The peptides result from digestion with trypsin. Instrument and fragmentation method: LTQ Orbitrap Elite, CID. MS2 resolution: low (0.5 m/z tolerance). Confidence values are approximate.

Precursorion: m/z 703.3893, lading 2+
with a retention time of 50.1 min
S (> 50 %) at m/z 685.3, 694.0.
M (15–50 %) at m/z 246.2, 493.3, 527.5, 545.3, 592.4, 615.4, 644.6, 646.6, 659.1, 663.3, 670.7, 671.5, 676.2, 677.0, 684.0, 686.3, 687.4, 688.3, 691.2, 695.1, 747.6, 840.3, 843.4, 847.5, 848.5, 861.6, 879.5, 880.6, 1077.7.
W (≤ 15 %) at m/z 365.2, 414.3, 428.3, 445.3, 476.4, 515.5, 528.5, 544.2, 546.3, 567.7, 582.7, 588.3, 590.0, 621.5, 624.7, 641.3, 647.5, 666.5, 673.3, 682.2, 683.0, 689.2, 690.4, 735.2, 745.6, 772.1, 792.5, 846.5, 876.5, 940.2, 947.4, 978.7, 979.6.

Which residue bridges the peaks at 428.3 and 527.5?
With a residue mass of 99.1, valine (V) matches the gap of 99.2.

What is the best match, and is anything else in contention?
#1 SQIVVSSIVQM(ox)AK: very high, 99%

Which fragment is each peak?
365.2 y3
428.3 b4
493.3 y4
527.5 b5
592.4 y5
694.0 parent-H2O²⁺
792.5 y7
879.5 y8
880.6 y8 iso1
978.7 y9
1077.7 y10

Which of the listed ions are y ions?
y3, y4, y5, y7, y8, y9 and y10.

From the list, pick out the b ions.
b4 and b5.

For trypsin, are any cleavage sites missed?
No, none.

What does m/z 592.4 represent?
m/z 592.4: y5, the last 5 residues (VQMAK), charge 1+.